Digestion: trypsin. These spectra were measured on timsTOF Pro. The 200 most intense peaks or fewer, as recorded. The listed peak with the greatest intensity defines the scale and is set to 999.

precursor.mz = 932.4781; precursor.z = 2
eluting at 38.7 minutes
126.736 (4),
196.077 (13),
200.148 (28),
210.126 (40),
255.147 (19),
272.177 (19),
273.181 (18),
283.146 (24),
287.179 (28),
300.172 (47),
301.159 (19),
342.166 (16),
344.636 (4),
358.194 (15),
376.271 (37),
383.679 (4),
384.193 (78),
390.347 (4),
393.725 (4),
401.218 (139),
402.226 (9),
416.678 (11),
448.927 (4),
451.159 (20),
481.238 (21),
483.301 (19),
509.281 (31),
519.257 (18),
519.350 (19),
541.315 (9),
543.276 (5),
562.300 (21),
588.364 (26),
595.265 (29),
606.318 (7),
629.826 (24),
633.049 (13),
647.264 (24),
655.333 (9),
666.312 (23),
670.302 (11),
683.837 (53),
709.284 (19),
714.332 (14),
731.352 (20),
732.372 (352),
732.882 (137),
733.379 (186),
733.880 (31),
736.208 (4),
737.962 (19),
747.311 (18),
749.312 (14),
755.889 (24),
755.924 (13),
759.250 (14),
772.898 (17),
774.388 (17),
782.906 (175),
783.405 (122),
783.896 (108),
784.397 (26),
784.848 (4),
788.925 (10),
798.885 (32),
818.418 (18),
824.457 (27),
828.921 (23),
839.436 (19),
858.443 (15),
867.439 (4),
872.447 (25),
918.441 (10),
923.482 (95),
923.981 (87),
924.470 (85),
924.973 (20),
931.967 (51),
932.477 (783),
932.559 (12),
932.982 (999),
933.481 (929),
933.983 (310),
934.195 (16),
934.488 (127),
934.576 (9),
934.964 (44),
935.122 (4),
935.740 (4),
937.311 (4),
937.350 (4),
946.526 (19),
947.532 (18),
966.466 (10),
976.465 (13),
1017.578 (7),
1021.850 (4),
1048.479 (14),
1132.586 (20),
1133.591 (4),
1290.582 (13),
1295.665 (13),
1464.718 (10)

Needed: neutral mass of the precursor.
Applying (m/z − 1.00728) × 2 yields 1862.942 Da.

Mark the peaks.
588.364 [y5+], 946.526 [y8+], 1017.578 [y9+], 509.281 [y9++], 1132.586 [y10+], 1295.665 [y11+], 683.837 [y12++], 782.906 [y14++], 839.436 [y15++], 300.172 [b2+], 401.218 [b3+], 732.372 [b6+], 918.441 [b8+], 774.388 [y14-NH3++], 272.177 [a2+], 923.482 [p-H2O++], 932.477 [p++], 647.264 [internal PAYDAE], 733.379 [b6+ 13C], 783.405 [y14++ 13C], 923.981 [p-H2O++ 13C], 932.982 [p++ 13C], 933.481 [p++ 13C2], 933.983 [p++ 13C3], 947.532 [y8+ 13C], 1133.591 [y10+ 13C]

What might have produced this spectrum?
WLTPAYDAETQAEIKK
Probability: 99%
Close rivals: none

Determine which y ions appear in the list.
y5, y8, y9, y10, y11, y12, y14 and y15.

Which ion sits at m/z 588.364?
The identity of the m/z 588.364 peak is y5+: the last 5 residues (AEIKK), charge 1+.

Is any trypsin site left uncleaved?
n = 1; after K15.

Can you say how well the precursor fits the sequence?
The calculated m/z equals 932.4780; accordingly, the error equals +0.1 ppm.